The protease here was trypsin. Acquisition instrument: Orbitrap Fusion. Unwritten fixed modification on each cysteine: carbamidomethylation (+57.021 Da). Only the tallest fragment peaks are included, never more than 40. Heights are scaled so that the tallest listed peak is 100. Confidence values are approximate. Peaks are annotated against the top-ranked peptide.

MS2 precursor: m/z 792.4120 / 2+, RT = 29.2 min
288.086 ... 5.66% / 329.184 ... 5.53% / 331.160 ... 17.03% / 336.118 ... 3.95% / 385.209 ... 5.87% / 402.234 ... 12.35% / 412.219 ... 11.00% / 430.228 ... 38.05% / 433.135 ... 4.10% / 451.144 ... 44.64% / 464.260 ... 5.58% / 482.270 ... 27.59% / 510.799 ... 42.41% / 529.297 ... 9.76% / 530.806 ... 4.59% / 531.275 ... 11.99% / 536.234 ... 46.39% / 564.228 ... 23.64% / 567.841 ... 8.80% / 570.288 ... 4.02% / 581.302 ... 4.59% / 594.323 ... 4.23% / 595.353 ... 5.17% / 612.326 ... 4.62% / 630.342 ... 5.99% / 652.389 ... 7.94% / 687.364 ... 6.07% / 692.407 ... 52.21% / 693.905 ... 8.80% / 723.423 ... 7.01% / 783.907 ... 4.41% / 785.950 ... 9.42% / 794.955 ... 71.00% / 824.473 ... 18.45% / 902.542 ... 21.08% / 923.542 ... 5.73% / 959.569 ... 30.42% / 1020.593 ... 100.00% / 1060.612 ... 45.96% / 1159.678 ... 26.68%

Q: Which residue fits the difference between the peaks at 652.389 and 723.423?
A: Subtraction gives 71.034, which matches the residue mass of alanine (A) (71.037).

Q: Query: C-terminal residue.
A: Arginine, i.e. R.

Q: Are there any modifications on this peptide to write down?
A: No, none.

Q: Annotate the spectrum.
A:
652.389 → y5
723.423 → y6 +A
824.473 → y7 +T
923.542 → y8 +V
1020.593 → y9 +P
510.799 → y9^2
336.118 → b3 +YGD
451.144 → b4 +D
564.228 → b5 +I
433.135 → b4-H2O
536.234 → a5

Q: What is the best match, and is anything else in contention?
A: YGDDIPVTAHNLIR
Posterior probability: 0.99

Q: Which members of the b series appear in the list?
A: b3, b4 and b5.

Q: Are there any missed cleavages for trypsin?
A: It has none.

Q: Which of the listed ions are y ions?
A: y5, y6, y7, y8 and y9.